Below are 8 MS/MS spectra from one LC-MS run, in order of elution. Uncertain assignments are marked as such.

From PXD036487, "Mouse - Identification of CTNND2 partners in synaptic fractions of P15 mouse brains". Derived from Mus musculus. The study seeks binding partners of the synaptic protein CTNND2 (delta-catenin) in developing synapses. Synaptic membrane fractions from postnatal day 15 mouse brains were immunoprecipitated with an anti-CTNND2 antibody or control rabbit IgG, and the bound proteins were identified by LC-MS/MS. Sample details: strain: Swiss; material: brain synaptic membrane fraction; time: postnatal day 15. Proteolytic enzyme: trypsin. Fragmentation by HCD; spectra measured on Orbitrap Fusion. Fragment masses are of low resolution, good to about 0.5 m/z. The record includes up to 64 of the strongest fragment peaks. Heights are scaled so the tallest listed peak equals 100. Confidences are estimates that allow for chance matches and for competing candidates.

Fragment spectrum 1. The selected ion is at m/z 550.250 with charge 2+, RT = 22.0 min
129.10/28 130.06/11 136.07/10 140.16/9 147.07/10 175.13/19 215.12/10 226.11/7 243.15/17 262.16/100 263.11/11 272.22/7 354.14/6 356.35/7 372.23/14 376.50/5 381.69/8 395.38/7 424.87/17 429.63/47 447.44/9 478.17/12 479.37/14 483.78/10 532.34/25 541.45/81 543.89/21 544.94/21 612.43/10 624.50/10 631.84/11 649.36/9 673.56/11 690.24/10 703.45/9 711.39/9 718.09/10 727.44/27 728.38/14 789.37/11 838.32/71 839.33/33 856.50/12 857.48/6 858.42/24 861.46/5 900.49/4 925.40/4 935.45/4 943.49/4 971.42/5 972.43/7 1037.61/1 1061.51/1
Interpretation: ACSVFQMADK
Confidence: favoured, 80%
Alternatives: anything else (outside chance, 20%)
Measured neutral mass: 1098.485 Da
Annotation:
129.10 y1-H2O
147.07 y1 or a2
175.13 b2
262.16 y2 or b3
541.45 prec-H2O 2+
838.32 y7 or b8
935.45 b9-H2O

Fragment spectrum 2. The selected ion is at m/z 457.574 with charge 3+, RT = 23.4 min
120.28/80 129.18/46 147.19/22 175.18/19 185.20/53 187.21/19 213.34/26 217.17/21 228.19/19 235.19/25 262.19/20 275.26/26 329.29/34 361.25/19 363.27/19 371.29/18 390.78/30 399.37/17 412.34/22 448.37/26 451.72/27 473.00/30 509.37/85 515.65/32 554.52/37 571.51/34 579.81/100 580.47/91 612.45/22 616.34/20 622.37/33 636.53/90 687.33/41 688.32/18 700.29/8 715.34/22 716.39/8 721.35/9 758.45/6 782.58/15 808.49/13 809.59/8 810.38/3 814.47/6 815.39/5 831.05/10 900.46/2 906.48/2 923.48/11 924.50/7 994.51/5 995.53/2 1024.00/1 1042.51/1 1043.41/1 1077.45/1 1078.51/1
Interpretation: FNDADSVLPHKK
Confidence: secure, 99%
Species: Mus musculus; Measured neutral mass: 1369.700 Da; Residues whose order the peaks leave open: none
Annotation:
120.28 F immonium
129.18 y1-H2O
147.19 y1
262.19 b2
275.26 y2
361.25 y6 2+
412.34 y3
448.37 b4
451.72 prec-H2O 3+
509.37 y4
612.45 y11 2+
622.37 y5
808.49 y7
809.59 y7 iso1
923.48 y8
924.50 y8 iso1
994.51 y9
995.53 y9 iso1

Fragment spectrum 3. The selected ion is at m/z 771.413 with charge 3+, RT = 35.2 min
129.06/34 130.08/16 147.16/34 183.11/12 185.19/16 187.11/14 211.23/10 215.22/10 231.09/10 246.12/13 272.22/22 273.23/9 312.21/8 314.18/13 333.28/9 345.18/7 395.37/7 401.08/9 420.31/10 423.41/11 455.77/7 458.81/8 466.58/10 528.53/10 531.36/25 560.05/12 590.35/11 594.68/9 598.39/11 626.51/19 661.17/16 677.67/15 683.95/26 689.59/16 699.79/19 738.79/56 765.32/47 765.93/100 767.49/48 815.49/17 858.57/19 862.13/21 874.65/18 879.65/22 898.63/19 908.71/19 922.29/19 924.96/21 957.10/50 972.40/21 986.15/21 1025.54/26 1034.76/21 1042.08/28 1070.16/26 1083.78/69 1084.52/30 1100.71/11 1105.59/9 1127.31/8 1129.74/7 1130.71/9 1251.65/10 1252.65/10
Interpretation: SRKPEPVQTLDEARDGISSVK
Confidence: secure, 99%
Species: Mus musculus; Measured neutral mass: 2311.217 Da; Residues whose order the peaks leave open: S1-E5, P6-D11, E12-D15, G16-I17
Annotation:
129.06 y1-H2O
147.16 y1
246.12 y2
333.28 y3
420.31 y4
531.36 y10 2+
560.05 b10-H2O 2+
590.35 y6
598.39 b5
626.51 b11 2+
765.32 prec-H2O 3+
862.13 b15 2+
922.29 y17 2+ or b8
1083.78 b20 2+
1251.65 b11

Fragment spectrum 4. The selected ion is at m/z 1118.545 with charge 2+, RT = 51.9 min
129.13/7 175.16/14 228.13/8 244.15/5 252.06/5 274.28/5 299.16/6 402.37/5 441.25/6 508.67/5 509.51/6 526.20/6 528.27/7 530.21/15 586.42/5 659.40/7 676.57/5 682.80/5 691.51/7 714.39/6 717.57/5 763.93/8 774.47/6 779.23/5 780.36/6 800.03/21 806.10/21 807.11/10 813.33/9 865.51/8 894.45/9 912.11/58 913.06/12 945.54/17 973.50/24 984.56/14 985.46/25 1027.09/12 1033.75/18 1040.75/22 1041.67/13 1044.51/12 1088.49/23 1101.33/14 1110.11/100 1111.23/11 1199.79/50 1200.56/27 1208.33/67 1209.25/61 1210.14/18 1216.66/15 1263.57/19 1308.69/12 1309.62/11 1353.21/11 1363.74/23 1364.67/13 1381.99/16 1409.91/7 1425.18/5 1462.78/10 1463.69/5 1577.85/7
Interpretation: VAQDNMDVFKDQWEKQVR
Confidence: secure, 99%
Species: Mus musculus; Measured neutral mass: 2235.075 Da; Residues whose order the peaks leave open: V1-A2, M6-D7, Q12-W13
Annotation:
175.16 y1
274.28 y2
299.16 b3
402.37 y3
528.27 b5
530.21 y4
659.40 y5
774.47 b7
912.11 y14 2+
973.50 y7
1033.75 y16 2+
1088.49 y8
1216.66 y9
1263.57 b11
1363.74 y10
1364.67 y10 iso1
1462.78 y11
1463.69 y11 iso1

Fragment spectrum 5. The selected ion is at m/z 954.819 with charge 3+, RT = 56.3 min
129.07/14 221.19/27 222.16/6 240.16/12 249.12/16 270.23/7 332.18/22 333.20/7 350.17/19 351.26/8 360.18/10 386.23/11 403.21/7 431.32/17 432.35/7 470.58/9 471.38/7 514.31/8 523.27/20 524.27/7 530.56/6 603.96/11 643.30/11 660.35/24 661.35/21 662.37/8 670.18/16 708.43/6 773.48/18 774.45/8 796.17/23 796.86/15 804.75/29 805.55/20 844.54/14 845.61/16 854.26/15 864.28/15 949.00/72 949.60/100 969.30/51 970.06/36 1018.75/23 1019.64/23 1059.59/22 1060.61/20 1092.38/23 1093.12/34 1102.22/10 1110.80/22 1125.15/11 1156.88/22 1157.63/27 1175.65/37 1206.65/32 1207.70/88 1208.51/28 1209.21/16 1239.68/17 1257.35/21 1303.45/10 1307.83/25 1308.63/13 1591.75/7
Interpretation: EKQQELVQKEESTVFSQAIHYANR
Confidence: probable, 90%
Species: Mus musculus; Measured neutral mass: 2861.435 Da; Residues whose order the peaks leave open: E1-K2, L6-V7, Q8-V14, S16-Q17, A22-R24
Annotation:
240.16 b2-H2O
360.18 y3
386.23 b3
514.31 b4
523.27 y4
524.27 y4 iso1
530.56 y9 2+
603.96 y10 2+
643.30 b5
660.35 y5
670.18 y17 3+
773.48 y6
774.45 y6 iso1
844.54 y7
949.00 prec-H2O 3+
1059.59 y9
1093.12 b19-H2O 2+
1102.22 b19 2+
1110.80 y19 2+
1206.65 y10
1303.45 y22 2+

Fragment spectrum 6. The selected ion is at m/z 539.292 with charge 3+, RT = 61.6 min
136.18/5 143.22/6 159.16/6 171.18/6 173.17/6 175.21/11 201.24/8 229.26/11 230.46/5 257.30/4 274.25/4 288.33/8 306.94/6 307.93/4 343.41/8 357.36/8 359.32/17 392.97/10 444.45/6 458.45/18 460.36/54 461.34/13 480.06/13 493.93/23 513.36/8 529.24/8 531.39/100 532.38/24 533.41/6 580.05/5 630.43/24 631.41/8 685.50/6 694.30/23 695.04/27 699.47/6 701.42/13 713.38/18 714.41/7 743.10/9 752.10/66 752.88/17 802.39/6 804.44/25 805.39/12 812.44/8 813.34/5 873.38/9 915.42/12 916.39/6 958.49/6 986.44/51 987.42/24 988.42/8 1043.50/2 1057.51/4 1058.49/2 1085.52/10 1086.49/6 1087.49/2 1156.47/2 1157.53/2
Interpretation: IDNDRVVCAVATALR
Confidence: secure, 99%
Species: Mus musculus; Measured neutral mass: 1614.854 Da; Residues whose order the peaks leave open: N3-D4, R5-V6
Annotation:
175.21 y1
201.24 a2
229.26 b2
288.33 y2
357.36 b6 2+
359.32 y3
458.45 b8 2+
460.36 y4
461.34 y4 iso1
493.93 b9 2+
513.36 y5-H2O
531.39 y5
532.38 y5 iso1
580.05 y11 2+
630.43 y6
631.41 y6 iso1
694.30 y13 2+
701.42 y7
713.38 b6
714.41 b6 iso1
743.10 y14-H2O 2+
752.10 y14 2+
804.44 y8
805.39 y8 iso1
812.44 b7
813.34 b7 iso1
915.42 b8
916.39 b8 iso1
986.44 b9
987.42 b9 iso1
1085.52 b10
1086.49 b10 iso1
1156.47 b11
1157.53 b11 iso1

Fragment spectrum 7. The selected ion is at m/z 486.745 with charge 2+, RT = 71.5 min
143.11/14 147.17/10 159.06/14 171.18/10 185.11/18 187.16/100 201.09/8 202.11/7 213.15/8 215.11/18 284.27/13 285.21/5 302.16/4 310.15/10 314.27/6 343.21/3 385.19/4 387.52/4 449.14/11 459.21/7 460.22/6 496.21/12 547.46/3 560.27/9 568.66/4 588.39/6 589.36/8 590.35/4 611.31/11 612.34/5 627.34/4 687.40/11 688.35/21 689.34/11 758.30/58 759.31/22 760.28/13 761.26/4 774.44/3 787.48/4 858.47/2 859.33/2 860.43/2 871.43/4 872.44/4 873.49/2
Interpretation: TLFDWYK
Confidence: secure, 99%
Species: Mus musculus; Measured neutral mass: 971.475 Da; Residues whose order the peaks leave open: none
Annotation:
147.17 y1
159.06 W immonium
187.16 a2
215.11 b2
310.15 y2
459.21 b4-H2O
496.21 y3
611.31 y4
612.34 y4 iso1
758.30 y5
759.31 y5 iso1
871.43 y6

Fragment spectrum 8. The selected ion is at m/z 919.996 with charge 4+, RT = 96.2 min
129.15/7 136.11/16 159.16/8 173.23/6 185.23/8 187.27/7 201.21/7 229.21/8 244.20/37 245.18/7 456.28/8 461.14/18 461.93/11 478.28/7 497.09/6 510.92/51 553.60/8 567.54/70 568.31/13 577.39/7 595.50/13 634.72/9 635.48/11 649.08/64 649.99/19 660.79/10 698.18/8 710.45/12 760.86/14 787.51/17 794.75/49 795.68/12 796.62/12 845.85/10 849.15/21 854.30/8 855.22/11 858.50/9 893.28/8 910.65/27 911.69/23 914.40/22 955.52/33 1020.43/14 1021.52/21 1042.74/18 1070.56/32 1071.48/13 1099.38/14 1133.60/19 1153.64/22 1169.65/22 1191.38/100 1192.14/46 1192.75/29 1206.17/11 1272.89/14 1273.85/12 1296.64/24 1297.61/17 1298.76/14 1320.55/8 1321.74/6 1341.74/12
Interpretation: TLSHRNPDVLYPSLNIGSFDLAIPEKIDDLVPK
Confidence: probable, 90%
Species: Mus musculus; Measured neutral mass: 3675.955 Da; Residues whose order the peaks leave open: L2-R5, N6-D8, P12-S13, I16-A22, P24-D29, L30-V31, P32-K33
Annotation:
129.15 y1-H2O
136.11 Y immonium
187.27 a2
244.20 y2
456.28 y4
461.14 b8 2+
510.92 b9 2+
567.54 b10 2+
595.50 b5
649.08 b11 2+
794.75 y22 3+
849.15 y23 3+
854.30 b15 2+
1020.43 b9
1042.74 y19 2+
1099.38 y20 2+
1133.60 b10
1153.64 y10
1191.38 y22 2+
1192.75 y32 3+
1206.17 b22 2+
1272.89 y23 2+
1296.64 b11
1297.61 b11 iso1